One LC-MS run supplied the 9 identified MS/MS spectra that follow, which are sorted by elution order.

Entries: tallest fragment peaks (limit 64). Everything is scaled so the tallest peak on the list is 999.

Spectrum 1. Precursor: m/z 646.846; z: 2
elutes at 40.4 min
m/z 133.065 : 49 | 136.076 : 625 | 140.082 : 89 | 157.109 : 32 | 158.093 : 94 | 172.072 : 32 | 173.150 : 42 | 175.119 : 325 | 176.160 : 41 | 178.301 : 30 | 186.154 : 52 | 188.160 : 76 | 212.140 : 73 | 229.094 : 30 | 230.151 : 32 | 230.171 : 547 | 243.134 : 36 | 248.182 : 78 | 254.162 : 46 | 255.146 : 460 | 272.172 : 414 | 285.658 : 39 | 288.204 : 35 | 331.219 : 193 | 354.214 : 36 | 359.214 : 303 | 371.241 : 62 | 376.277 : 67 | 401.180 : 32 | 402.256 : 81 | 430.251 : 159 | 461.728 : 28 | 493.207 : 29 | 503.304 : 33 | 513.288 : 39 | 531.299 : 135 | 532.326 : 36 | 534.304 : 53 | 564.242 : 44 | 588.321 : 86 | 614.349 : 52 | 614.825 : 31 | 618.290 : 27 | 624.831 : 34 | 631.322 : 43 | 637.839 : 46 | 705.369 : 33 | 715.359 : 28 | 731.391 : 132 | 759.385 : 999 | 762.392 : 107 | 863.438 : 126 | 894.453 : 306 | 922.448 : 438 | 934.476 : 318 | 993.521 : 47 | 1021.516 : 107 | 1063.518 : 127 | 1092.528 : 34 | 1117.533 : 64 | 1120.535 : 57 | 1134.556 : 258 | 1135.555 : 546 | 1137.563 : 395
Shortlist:
1. (+229.16)-EATGGNYVPR (99%)
Monoisotopic mass: 1291.6724 Da | Explained intensity: 72% | Backbone bonds with an ion: 8 of 9 | Protein match: Tubulin beta-4A chain (Tubb4a, Q9D6F9) | Organism: Mus musculus
Labelled peaks: 136.076 Y immonium, 157.109 y1-H2O, 158.093 y1-NH3, 172.072 int GN, 175.119 y1, 229.094 int GGN, 230.171 whole tag, 254.162 y2-H2O, 255.146 y2-NH3, 272.172 y2, 331.219 a1, 354.214 y3-NH3, 359.214 b1, 371.241 y3, 402.256 a2, 430.251 b2, 503.304 a3, 513.288 b3-H2O, 531.299 b3, 534.304 y4, 588.321 b4, 631.322 y5-NH3, 637.839 prec-H2O^2+, 705.369 y6, 731.391 a6, 759.385 b6, 762.392 y7, 863.438 y8, 894.453 a7, 922.448 b7, 934.476 y9, 993.521 a8, 1021.516 b8

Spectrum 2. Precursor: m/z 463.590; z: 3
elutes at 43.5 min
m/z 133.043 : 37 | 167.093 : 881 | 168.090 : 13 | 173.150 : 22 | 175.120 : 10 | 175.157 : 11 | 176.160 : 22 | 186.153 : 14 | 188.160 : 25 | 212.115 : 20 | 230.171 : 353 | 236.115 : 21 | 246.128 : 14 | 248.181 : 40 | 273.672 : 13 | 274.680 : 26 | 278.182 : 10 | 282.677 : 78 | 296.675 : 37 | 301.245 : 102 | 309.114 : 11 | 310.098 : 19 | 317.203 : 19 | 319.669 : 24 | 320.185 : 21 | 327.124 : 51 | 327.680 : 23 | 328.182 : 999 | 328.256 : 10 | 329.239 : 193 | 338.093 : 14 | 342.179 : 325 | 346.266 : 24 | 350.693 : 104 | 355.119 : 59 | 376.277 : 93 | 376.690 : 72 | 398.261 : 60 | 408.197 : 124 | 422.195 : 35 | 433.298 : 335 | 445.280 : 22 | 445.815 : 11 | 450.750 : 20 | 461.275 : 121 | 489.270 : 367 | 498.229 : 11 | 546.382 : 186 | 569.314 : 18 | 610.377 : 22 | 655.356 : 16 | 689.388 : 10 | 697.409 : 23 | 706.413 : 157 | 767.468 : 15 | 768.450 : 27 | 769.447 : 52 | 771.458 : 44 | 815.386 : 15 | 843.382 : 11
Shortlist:
1. (+229.16)-VC(+57.02)H(+57.02)C(+57.02)LGK(+229.16) (90%)
Monoisotopic mass: 1387.7470 Da | Explained intensity: 43% | Backbone bonds with an ion: 6 of 6 | Protein match: Myelin proteolipid protein (Plp1, P60202) | Organism: Mus musculus
Labelled peaks: 133.043 C(cam) immonium, 230.171 whole tag, 301.245 a1, 329.239 b1, 342.179 b3^2+, 376.277 y1, 422.195 b4^2+, 433.298 y2, 450.750 y5^2+, 461.275 a2, 489.270 b2, 546.382 y3, 655.356 a3, 689.388 y4-NH3, 706.413 y4, 815.386 a4, 843.382 b4

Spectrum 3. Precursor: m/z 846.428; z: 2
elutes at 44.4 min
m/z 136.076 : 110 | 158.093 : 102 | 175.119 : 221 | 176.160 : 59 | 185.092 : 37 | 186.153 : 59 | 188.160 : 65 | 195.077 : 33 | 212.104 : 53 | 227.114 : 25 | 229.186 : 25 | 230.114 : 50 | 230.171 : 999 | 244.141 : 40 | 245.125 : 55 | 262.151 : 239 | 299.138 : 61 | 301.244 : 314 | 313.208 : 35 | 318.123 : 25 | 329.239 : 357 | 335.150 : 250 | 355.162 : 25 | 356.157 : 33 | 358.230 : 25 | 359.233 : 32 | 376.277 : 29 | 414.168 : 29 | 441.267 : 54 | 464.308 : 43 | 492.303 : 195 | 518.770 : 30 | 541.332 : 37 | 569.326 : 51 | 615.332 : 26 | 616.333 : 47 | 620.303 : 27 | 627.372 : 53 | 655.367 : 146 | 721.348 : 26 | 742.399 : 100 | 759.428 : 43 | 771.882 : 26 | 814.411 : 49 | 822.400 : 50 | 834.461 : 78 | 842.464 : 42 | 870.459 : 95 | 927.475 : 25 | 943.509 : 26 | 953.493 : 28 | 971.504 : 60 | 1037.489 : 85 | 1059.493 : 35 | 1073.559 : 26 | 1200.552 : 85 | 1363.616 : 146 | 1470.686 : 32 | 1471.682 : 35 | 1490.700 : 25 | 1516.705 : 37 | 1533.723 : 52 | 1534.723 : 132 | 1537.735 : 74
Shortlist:
1. (+229.16)-VYYSQTTQTESR (99%)
Monoisotopic mass: 1690.8365 Da | Explained intensity: 69% | Backbone bonds with an ion: 9 of 11 | Protein match: ATP-sensitive inward rectifier potassium channel 10 (Kcnj10, Q9JM63) | Organism: Mus musculus
Labelled peaks: 136.076 Y immonium, 158.093 y1-NH3, 175.119 y1, 212.104 int QT-H2O, 230.114 int QT, 230.171 whole tag, 244.141 y2-H2O, 245.125 y2-NH3, 262.151 y2, 301.244 a1, 329.239 b1, 414.168 int YYS, 464.308 a2, 492.303 b2, 620.303 y5, 627.372 a3, 655.367 b3, 721.348 y6, 742.399 b4, 822.400 y7, 842.464 a5, 870.459 b5, 943.509 a6, 953.493 b6-H2O, 971.504 b6, 1037.489 y9, 1200.552 y10, 1363.616 y11

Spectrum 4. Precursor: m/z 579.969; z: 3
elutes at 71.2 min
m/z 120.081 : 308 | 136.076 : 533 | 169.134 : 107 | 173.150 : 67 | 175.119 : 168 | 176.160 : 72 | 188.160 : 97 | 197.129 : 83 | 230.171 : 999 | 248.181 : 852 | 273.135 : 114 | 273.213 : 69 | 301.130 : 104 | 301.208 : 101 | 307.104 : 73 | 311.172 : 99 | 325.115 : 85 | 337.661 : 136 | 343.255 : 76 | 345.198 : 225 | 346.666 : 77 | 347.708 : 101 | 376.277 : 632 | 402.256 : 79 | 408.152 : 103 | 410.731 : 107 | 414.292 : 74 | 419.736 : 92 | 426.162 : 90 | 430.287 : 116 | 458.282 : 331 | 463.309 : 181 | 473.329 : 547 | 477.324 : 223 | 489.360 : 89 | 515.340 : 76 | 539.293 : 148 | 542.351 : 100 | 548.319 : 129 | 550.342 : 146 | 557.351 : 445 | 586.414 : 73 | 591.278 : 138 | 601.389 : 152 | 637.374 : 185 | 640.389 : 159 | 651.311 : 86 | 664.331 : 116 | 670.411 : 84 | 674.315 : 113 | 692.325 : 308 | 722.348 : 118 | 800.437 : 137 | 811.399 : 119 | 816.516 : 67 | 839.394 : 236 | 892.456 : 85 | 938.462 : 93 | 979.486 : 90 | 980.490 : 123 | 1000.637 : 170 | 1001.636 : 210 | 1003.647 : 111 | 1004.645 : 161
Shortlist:
1. (+229.16)-SC(+57.02)NTFVYSSSK(+229.16) (99%)
Monoisotopic mass: 1736.8809 Da | Explained intensity: 37% | Backbone bonds with an ion: 8 of 10 | Protein match: Serine/threonine-protein phosphatase 2A 55 kDa regulatory subunit B alpha isoform (Ppp2r2a, Q6P1F6) | Organism: Mus musculus
Labelled peaks: 120.081 F immonium, 136.076 Y immonium, 230.171 whole tag, 376.277 y1, 463.309 y2, 550.342 y3, 591.278 b3, 637.374 y4, 664.331 a4, 674.315 b4-H2O, 692.325 b4, 800.437 y5, 811.399 a5, 839.394 b5, 938.462 b6

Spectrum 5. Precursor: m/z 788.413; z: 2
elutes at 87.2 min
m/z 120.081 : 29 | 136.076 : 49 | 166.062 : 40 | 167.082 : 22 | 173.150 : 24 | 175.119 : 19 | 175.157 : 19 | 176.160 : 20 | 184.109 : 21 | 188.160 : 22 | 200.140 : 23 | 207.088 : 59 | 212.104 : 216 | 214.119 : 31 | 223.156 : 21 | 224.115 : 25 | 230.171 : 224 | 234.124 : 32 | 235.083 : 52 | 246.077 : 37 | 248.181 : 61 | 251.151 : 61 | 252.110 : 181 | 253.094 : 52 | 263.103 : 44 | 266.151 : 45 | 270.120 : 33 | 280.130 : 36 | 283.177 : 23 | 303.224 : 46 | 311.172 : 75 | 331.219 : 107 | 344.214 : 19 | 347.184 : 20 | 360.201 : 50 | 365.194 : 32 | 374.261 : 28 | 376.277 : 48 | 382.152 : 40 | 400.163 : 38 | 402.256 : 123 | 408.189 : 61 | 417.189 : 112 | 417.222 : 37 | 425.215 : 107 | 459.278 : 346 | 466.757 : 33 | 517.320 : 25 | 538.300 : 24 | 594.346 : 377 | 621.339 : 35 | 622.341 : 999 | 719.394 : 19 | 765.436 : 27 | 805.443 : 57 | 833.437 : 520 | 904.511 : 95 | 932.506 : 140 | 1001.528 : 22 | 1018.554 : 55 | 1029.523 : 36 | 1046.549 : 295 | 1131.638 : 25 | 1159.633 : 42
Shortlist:
1. (+229.16)-TAGYPNVNIHNF (99%)
Monoisotopic mass: 1574.8044 Da | Explained intensity: 82% | Backbone bonds with an ion: 10 of 11 | Protein match: Spectrin beta chain, non-erythrocytic 1 (Sptbn1, Q62261) | Organism: Mus musculus
Labelled peaks: 120.081 F immonium, 136.076 Y immonium, 184.109 int PN-CO, 212.104 int PN, 214.119 int NV, 223.156 int IH-CO, 224.115 int HN-CO, 230.171 whole tag, 251.151 int IH, 252.110 int HN, 263.103 y2-NH3, 280.130 y2, 303.224 a1, 311.172 int PNV, 331.219 b1, 365.194 int NIH, 374.261 a2, 400.163 y3-NH3, 402.256 b2, 417.189 y3, 425.215 int PNVN, 459.278 b3, 538.300 int PNVNI, 594.346 a4, 622.341 b4, 719.394 b5, 805.443 a6, 833.437 b6, 904.511 a7, 932.506 b7, 1018.554 a8, 1029.523 b8-NH3, 1046.549 b8, 1131.638 a9, 1159.633 b9

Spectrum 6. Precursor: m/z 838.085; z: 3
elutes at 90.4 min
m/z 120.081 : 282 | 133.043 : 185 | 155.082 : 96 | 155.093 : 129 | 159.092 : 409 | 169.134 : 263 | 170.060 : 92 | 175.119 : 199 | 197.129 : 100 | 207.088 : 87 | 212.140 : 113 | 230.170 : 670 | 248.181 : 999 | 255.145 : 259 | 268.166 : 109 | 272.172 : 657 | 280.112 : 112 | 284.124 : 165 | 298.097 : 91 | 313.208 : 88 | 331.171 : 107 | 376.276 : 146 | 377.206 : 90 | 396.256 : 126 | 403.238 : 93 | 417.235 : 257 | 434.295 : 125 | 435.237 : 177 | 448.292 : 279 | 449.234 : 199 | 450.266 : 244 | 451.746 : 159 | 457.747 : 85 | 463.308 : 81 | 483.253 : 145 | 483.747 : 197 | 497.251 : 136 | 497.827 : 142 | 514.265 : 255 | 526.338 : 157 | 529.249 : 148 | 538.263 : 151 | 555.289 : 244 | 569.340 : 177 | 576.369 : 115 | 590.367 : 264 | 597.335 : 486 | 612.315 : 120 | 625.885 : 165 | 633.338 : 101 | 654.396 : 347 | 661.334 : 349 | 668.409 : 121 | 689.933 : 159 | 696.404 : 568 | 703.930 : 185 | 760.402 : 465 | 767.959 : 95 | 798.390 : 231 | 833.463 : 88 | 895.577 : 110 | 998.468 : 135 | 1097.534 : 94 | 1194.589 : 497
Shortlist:
1. (+229.16)-M(+15.99)HFVHC(+57.02)FLPVAEGWPGEPR picked at isotope +1 (99%)
Monoisotopic mass: 2510.2190 Da | Explained intensity: 54% | Backbone bonds with an ion: 13 of 18 | Protein match: Unconventional myosin-XVIIIa (Myo18a, Q9JMH9) | Organism: Mus musculus
Labelled peaks: 120.081 F immonium, 133.043 C(cam) immonium, 159.092 W immonium, 175.119 y1, 230.170 whole tag, 255.145 y2-NH3, 268.166 int PVA, 272.172 y2, 284.124 int PGE, 331.171 b3^2+, 377.206 b1, 449.234 b5^2+, 450.266 b2-CH4SO, 514.265 b2, 529.249 b6^2+, 538.263 y5-NH3, 555.289 y5, 597.335 b3-CH4SO, 633.338 a3, 661.334 b3, 696.404 b4-CH4SO, 760.402 b4, 798.390 y7, 833.463 b5-CH4SO, 998.468 y9, 1097.534 y10, 1194.589 y11

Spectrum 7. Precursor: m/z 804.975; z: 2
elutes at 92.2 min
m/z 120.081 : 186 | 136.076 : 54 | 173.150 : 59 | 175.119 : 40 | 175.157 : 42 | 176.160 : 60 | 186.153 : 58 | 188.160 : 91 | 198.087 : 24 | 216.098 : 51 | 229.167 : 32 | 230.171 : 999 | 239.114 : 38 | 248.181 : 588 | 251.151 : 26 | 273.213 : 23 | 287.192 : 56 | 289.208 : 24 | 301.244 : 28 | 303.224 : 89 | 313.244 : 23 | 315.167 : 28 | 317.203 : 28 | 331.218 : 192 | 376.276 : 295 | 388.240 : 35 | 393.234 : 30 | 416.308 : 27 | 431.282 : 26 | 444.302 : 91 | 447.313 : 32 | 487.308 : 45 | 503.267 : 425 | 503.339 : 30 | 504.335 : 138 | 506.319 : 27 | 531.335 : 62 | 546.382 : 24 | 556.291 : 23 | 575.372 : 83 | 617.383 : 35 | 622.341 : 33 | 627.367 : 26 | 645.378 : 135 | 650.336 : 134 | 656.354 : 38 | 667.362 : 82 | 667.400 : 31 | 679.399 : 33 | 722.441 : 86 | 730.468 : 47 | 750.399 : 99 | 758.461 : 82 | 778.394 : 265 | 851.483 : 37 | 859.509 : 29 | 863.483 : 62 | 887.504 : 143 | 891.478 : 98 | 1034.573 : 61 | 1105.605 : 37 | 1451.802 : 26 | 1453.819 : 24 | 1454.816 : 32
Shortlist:
1. (+229.16)-TLSNLEFAQK(+229.16) (99%)
Monoisotopic mass: 1607.9289 Da | Explained intensity: 50% | Backbone bonds with an ion: 9 of 9 | Protein match: Hydroxyacylglutathione hydrolase-like protein (Haghl, Q9DB32) | Organism: Mus musculus
Labelled peaks: 120.081 F immonium, 230.171 whole tag, 303.224 a1, 315.167 int LSN, 331.218 b1, 376.276 y1, 416.308 a2, 444.302 b2, 487.308 y2-NH3, 503.339 a3, 504.335 y2, 531.335 b3, 575.372 y3, 617.383 a4, 627.367 b4-H2O, 645.378 b4, 722.441 y4, 730.468 a5, 758.461 b5, 851.483 y5, 859.509 a6, 887.504 b6, 1034.573 b7, 1105.605 b8

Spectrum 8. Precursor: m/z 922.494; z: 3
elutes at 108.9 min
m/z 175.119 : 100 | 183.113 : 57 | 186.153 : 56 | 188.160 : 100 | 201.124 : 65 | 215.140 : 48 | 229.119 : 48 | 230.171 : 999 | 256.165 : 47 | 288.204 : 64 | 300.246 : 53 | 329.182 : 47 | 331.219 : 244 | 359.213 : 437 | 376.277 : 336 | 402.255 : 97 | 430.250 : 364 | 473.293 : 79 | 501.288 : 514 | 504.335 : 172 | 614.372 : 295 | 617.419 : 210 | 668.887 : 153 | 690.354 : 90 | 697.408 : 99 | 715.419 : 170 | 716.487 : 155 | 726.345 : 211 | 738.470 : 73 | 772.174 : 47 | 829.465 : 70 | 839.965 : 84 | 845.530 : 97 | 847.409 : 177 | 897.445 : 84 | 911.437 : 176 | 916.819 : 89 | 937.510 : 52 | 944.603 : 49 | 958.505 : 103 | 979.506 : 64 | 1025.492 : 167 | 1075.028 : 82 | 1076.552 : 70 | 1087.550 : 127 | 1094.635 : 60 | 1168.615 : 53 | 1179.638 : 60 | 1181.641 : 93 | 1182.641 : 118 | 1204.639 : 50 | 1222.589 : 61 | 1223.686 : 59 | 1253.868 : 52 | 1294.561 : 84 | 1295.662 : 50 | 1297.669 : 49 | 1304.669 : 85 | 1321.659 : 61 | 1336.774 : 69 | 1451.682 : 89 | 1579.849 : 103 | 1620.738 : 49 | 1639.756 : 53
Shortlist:
1. (+229.16)-EAALTNEEVGADLEQVEVLQK(+229.16) + a sodium ion in place of a proton (+21.982 Da) (site open) (90%)
Protein match: Spectrin alpha chain, non-erythrocytic 1 (Sptan1, P16546) | Organism: Mus musculus
Labelled peaks: 201.124 int EV-CO, 215.140 int LT, 229.119 int EV, 230.171 whole tag, 256.165 int AAL, 329.182 int LTN, 331.219 a1, 359.213 b1, 376.277 y1, 402.255 a2, 430.250 b2, 473.293 a3, 501.288 b3, 504.335 y2, 614.372 b4, 617.419 y3, 668.887 y9^2+, 697.408 b5-H2O, 715.419 b5, 716.487 y4, 829.465 b6, 839.965 y13^2+, 845.530 y5, 916.819 prec-NH3^3+, 944.603 y6, 958.505 b7, 1076.552 y17^2+, 1087.550 b8, 1168.615 y19^2+, 1223.686 y8, 1336.774 y9, 1579.849 y12

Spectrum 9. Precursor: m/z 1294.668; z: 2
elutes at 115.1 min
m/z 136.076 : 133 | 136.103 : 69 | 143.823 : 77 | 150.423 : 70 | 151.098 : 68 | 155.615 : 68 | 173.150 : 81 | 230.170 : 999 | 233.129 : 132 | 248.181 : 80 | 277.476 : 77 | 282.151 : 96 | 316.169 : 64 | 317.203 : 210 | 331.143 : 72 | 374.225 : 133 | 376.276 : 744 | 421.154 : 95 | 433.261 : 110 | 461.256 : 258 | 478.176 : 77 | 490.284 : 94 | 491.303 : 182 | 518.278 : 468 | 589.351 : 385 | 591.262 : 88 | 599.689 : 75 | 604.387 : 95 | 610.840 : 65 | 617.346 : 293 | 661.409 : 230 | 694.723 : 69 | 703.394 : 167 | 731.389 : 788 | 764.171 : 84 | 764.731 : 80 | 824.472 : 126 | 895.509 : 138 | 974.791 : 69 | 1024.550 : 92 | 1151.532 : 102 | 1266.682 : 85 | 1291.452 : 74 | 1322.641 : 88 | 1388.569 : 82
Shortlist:
1. (+229.16)-SGSGVNPYC(+57.02)GLIEEAYGLDK(+229.16) picked at isotope +1 (99%)
Monoisotopic mass: 2586.3041 Da | Explained intensity: 80% | Backbone bonds with an ion: 15 of 19 | Protein match: Importin subunit alpha-7 (Kpna6, O35345) | Organism: Mus musculus
Labelled peaks: 136.076 Y immonium, 230.170 whole tag, 317.203 b1, 331.143 int C(+57.02)GL, 374.225 b2, 376.276 y1, 421.154 int PYC(+57.02), 433.261 a3, 461.256 b3, 478.176 int PYC(+57.02)G, 490.284 a4, 491.303 y2, 518.278 b4, 589.351 a5, 591.262 int PYC(+57.02)GL, 604.387 y3, 617.346 b5, 661.409 y4, 703.394 a6, 731.389 b6, 824.472 y5, 895.509 y6, 1024.550 y7, 1151.532 b9, 1266.682 y9

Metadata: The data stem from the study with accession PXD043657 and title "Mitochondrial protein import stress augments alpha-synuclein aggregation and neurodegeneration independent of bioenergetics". The origin of the sample is Mus musculus. The sample: material: spinal cord, Triton X-100 insoluble fraction; extract: 0.5% Triton X-100 insoluble fraction. Protein digestion was performed with trypsin. The instrument used was Orbitrap Fusion Lumos.